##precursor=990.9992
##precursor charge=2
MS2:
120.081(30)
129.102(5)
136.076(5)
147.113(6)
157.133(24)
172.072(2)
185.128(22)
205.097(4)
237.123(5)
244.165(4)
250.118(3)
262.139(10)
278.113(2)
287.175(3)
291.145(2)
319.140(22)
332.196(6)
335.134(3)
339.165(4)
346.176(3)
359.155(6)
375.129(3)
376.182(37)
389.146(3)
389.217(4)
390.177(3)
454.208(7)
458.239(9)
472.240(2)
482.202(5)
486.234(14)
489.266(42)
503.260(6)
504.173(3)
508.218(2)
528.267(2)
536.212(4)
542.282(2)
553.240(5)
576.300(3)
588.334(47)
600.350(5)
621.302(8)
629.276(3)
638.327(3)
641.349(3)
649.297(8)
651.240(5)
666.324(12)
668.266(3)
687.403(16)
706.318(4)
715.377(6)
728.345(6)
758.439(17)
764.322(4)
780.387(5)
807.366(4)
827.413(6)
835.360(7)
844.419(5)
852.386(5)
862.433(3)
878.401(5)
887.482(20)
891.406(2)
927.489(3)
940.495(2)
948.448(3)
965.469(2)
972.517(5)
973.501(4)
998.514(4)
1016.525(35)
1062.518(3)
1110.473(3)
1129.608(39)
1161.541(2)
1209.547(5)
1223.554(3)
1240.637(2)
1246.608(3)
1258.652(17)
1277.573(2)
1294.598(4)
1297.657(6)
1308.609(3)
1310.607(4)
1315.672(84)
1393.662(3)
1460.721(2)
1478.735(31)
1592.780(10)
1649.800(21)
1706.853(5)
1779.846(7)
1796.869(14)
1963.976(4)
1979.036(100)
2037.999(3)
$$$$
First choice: AIFGNYGELEEAVVINDK (prob. 99%)
Mods: none | Molecular formula: C89H137N21O30 | Mass error: -0.1 ppm | Bonds covered: 16 of 17 | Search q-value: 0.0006 | Order taken from the database: A1-I2
Assigned peaks: 147.113 y1 | 262.139 y2 | 376.182 y3 | 489.266 y4 | 588.334 y5 | 687.403 y6 | 758.439 y7 | 887.482 y8 | 1016.525 y9 | 1129.608 y10 | 1258.652 y11 | 1315.672 y12 | 1478.735 y13 | 1592.780 y14 | 1649.800 y15 | 1796.869 y16 | 185.128 b2 | 332.196 b3 | 389.217 b4 | 503.260 b5 | 666.324 b6 | 852.386 b8 | 965.469 b9 | 1223.554 b11 | 1294.598 b12 | 1393.662 b13 | 129.102 y1-18 | 359.155 y3-17 | 472.240 y4-17 | 998.514 y9-18 | 1240.637 y11-18 | 1297.657 y12-18 | 1460.721 y13-18 | 1779.846 y16-17 | 486.234 b5-17 | 649.297 b6-17 | 706.318 b7-17 | 835.360 b8-17 | 948.448 b9-17 | 1277.573 b12-17 | 157.133 a2 | 638.327 a6 | 172.072 internal GN | 205.097 internal FG | 250.118 internal NY-28 | 278.113 internal NY | 319.140 internal FGN | 335.134 internal GNY | 482.202 internal FGNY | 120.081 imm F | 136.076 imm Y

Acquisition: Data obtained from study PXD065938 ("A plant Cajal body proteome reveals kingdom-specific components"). Derived from Nicotiana benthamiana. Experimental condition: material: leaf nuclear fractions and isolated Cajal bodies; extract: fluorescence-activated sorted nuclei and particles, crosslink reversed; method: label-free, Orbitrap Exploris 480, top20 HCD; pooled peak list. Proteolysis was carried out with trypsin. The peak lists were processed by MaxQuant, which moves fragments of known charge to their 1+ m/z.